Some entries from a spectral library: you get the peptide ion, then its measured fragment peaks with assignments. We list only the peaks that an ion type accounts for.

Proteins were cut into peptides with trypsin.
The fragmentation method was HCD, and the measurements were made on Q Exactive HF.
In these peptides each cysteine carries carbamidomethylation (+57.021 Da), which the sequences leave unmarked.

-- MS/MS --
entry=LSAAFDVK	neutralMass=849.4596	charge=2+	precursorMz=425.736
# M/Z abundance assignment
120.081 50 Imm-F
129.102 60 y1-H2O
130.086 19 y1-NH3
131.081 10 int. SA-CO
143.081 9 int. AA
147.113 52 y1
159.076 14 int. SA
173.128 67 a2
183.113 31 b2-H2O
191.118 6 int. AF-CO
201.123 84 b2
219.113 6 int. AF
228.171 7 y2-H2O
230.113 19 int. SAA
246.181 68 y2
254.150 15 b3-H2O
263.102 16 int. FD
334.139 27 int. AFD
343.197 5 b4
361.208 25 y3
377.182 5 int. SAAF
433.208 6 int. AFDV
508.278 28 y4
579.314 33 y5
650.351 62 y6
719.371 7 y7-H2O
737.382 100 y7
P(correct): 0.99

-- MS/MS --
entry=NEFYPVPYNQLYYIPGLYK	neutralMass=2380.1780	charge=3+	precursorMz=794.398
# M/Z abundance assignment
120.081 66 Imm-F
129.102 19 y1-H2O
130.086 7 y1-NH3
136.076 74 Imm-Y
147.113 13 y1
155.081 9 int. PG
169.133 16 int. PV-CO
197.128 10 int. PV
216.098 19 a2
226.082 13 b2-H2O
233.129 17 int. YP-CO
243.109 9 int. NQ
244.093 45 b2
261.123 16 int. YP
268.166 15 int. IPG
299.139 6 int. YY-CO
310.176 16 y2
327.132 6 int. YY
375.166 17 int. PYN
391.160 56 b3
431.231 9 int. YIPG
440.220 6 int. LYY
503.223 22 int. PYNQ
554.221 12 b4
571.283 6 int. PVPYN
577.334 100 y5
616.307 10 int. PYNQL
651.271 7 b5
690.421 17 y6
699.346 9 int. PVPYNQ
750.344 9 b6
779.371 12 int. PYNQLY
816.429 6 y13++
853.482 21 y7
1016.544 34 y8
1129.623 12 y9
P(correct): 0.99

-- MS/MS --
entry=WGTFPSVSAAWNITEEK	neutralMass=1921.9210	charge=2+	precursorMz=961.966
# M/Z abundance assignment
120.081 23 Imm-F
129.102 13 y1-H2O
130.086 5 y1-NH3
147.113 10 y1
159.092 36 Imm-W
167.081 5 int. PS-H2O
185.092 9 int. PS
197.128 5 int. IT-H2O
215.139 7 int. IT
228.134 4 int. NI
244.108 26 b2
258.145 6 y2-H2O
276.156 7 y2
301.128 7 int. WN
327.145 36 b3-H2O
345.155 60 b3
371.193 7 int. PSVS
387.189 5 y3-H2O
405.199 5 y3
464.229 11 a4
474.213 9 b4-H2O
492.222 5 b4
506.245 20 y4
619.331 8 y5
716.357 16 y13++
733.372 20 y6
789.895 5 y14++
919.452 23 y7
990.488 20 y8
1061.525 17 y9
1148.557 46 y10
1247.625 13 y11
1334.656 20 y12
1413.703 8 y13-H2O
1414.689 7 y13-NH3
1431.713 100 y13
1578.778 6 y14
P(correct): 0.99

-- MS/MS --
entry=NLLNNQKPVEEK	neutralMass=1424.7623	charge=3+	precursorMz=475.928
# M/Z abundance assignment
129.102 56 y1-H2O
130.086 18 y1-NH3
147.113 31 y1
169.134 7 int. PV-CO
197.128 8 int. PV
200.139 100 a2
211.107 7 b2-NH3
228.134 26 b2
229.093 6 int. NN
243.109 5 int. NQ
258.145 19 y2-H2O
276.155 24 y2
301.163 8 y5++
326.172 7 int. PVE
357.150 5 int. NNQ
387.188 13 y3-H2O
405.198 12 y3
486.261 12 y8++
504.266 7 y4
534.770 13 y9-NH3++
543.283 41 y9++
583.308 9 y5-H2O
591.313 10 y10-NH3++
599.825 40 y10++
601.319 79 y5
656.367 5 y11++
729.415 17 y6
840.451 6 y7-NH3
857.474 5 y7
971.516 11 y8
1085.552 4 y9
P(correct): 0.99